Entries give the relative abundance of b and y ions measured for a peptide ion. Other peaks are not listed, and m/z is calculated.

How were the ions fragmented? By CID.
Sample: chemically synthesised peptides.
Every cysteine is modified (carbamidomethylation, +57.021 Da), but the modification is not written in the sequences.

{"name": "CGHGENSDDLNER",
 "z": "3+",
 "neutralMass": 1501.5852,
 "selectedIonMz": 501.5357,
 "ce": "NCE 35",
 "ms2": {"152.584": [0.2, "y2(2+)"], "175.119": [4.9, "y1"], "178.063": [0.1, "b3(2+)"], "209.606": [1.8, "y3(2+)"], "218.059": [0.6, "b2"], "266.148": [6.0, "y4(2+)"], "271.095": [2.3, "b5(2+)"], "304.162": [13.4, "y2"], "323.661": [8.2, "y5(2+)"], "328.116": [10.1, "b6(2+)"], "355.118": [5.3, "b3"], "371.632": [23.8, "b7(2+)"], "381.175": [7.4, "y6(2+)"], "412.140": [2.6, "b4"], "418.204": [92.3, "y3"], "424.691": [13.8, "y7(2+)"], "429.146": [100.0, "b8(2+)"], "481.712": [8.1, "y8(2+)"], "486.659": [85.3, "b9(2+)"], "531.289": [41.9, "y4"], "541.182": [9.9, "b5"], "543.201": [13.6, "b10(2+)"], "546.234": [1.2, "y9(2+)"], "600.223": [8.0, "b11(2+)"], "643.274": [3.6, "y11(2+)"], "646.315": [66.9, "y5"], "655.225": [17.2, "b6"], "664.744": [3.6, "b12(2+)"], "671.785": [1.3, "y12(2+)"], "742.257": [8.5, "b7"], "761.342": [25.8, "y6"], "848.374": [3.8, "y7"], "857.284": [5.4, "b8"], "962.417": [0.4, "y8"], "972.311": [10.0, "b9"], "1085.395": [0.9, "b10"], "1148.481": [0.1, "y10"]}}

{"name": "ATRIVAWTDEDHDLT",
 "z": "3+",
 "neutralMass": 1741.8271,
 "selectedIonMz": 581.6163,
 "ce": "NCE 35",
 "ms2": {"173.092": [0.1, "b2"], "233.150": [0.1, "y2"], "243.121": [0.1, "y4(2+)"], "271.176": [0.2, "b5(2+)"], "300.635": [0.1, "y5(2+)"], "306.695": [0.3, "b6(2+)"], "329.193": [0.2, "b3"], "348.177": [0.1, "y3"], "365.156": [0.2, "y6(2+)"], "399.735": [4.6, "b7(2+)"], "422.670": [1.0, "y7(2+)"], "442.277": [0.6, "b4"], "450.259": [5.3, "b8(2+)"], "473.193": [3.6, "y8(2+)"], "485.235": [0.2, "y4"], "507.772": [3.1, "b9(2+)"], "541.346": [3.2, "b5"], "566.233": [3.1, "y9(2+)"], "572.293": [1.5, "b10(2+)"], "600.262": [1.0, "y5"], "601.752": [0.9, "y10(2+)"], "612.383": [3.9, "b6"], "629.807": [0.2, "b11(2+)"], "651.286": [0.1, "y11(2+)"], "698.336": [1.0, "b12(2+)"], "707.828": [0.1, "y12(2+)"], "729.305": [1.5, "y6"], "755.850": [7.4, "b13(2+)"], "785.878": [0.3, "y13(2+)"], "798.462": [10.0, "b7"], "812.392": [100.0, "b14(2+)"], "836.402": [0.1, "y14(2+)"], "844.332": [4.1, "y7"], "899.510": [1.2, "b8"], "945.380": [1.9, "y8"], "1014.537": [0.5, "b9"], "1131.459": [0.1, "y9"], "1143.579": [0.1, "b10"], "1202.496": [0.1, "y10"], "1258.606": [0.1, "b11"]}}

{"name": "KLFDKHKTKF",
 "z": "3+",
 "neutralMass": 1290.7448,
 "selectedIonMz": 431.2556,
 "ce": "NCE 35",
 "ms2": {"166.086": [6.5, "y1"], "195.131": [0.1, "b3(2+)"], "198.118": [0.4, "y3(2+)"], "242.186": [1.4, "b2"], "262.166": [0.2, "y4(2+)"], "294.181": [0.7, "y2"], "316.692": [0.6, "b5(2+)"], "330.695": [54.0, "y5(2+)"], "385.221": [5.5, "b6(2+)"], "389.255": [1.7, "b3"], "394.742": [100.0, "y6(2+)"], "395.229": [100.0, "y3"], "449.269": [3.0, "b7(2+)"], "452.256": [1.8, "y7(2+)"], "499.793": [9.1, "b8(2+)"], "504.282": [34.3, "b4"], "523.324": [8.0, "y4"], "525.790": [43.3, "y8(2+)"], "563.840": [28.3, "b9(2+)"], "582.332": [82.8, "y9(2+)"], "632.377": [11.7, "b5"], "660.383": [12.6, "y5"], "769.436": [1.3, "b6"], "788.478": [0.5, "y6"], "897.531": [0.3, "b7"], "903.505": [0.5, "y7"], "998.578": [0.1, "b8"]}}